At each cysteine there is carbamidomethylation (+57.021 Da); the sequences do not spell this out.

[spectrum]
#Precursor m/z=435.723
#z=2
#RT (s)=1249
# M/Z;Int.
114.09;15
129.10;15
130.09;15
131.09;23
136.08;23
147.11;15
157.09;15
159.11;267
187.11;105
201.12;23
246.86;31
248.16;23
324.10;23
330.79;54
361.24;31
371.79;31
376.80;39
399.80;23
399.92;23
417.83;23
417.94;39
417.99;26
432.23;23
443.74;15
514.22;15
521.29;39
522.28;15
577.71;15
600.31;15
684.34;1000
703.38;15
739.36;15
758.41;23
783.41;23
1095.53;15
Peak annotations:
147.11 → y1
248.16 → y2
361.24 → y3
521.29 → y4
684.34 → y5
783.41 → y6
187.11 → b2
129.10 → y1-H2O
130.09 → y1-NH3
159.11 → a2
Putative IDs:
1) SVYCITK - 99%
Modified residues: only the fixed ones
Backbone bonds with an ion: 6 of 6
Order taken from the database: none

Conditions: The specimen is from Actinidia chinensis. Experimental condition: material: extracellular vesicles from pollen; treatment: germinated pollen; medium: germination medium (10% sucrose, boric acid, calcium nitrate). The peptides result from digestion with trypsin. Acquisition instrument: TripleTOF 6600.